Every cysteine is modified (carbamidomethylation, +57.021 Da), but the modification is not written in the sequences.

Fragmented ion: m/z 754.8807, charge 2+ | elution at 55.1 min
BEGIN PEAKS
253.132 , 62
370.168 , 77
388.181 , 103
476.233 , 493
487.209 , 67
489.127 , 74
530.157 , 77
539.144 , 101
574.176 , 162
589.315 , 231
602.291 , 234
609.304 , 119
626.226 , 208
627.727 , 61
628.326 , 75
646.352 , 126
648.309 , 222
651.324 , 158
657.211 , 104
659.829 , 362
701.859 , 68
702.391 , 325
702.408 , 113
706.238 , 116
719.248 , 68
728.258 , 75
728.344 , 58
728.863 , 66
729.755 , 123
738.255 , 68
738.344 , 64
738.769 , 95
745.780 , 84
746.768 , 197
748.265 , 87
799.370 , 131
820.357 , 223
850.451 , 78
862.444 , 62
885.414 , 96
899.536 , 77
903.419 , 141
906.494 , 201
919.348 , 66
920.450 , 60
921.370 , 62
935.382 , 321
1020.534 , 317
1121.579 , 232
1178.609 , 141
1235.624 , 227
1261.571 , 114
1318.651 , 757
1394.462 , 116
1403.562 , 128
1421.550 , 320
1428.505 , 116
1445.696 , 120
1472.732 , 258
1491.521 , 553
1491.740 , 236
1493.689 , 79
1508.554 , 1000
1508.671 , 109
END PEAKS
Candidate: ATTNTNGFLIDVDK - high
Mods: none | Matched intensity: 31% | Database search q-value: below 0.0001 | Protein match: Tissue factor (F3, P30931)
Peaks accounted for:
- 476.23: y4
- 589.32: y5
- 702.41: y6
- 906.49: y8
- 1020.53: y9
- 1121.58: y10
- 1235.62: y11
- 388.18: b4
- 920.45: b9
- 609.30: y11-H2O 2+
- 1318.65: y12-H2O
- 659.83: y12-H2O 2+
- 370.17: b4-H2O
- 903.42: b9-NH3

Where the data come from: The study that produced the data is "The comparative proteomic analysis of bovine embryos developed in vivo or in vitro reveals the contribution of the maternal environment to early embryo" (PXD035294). The origin of the sample is Bos taurus. Protein digestion was performed with trypsin. Source instrument: timsTOF.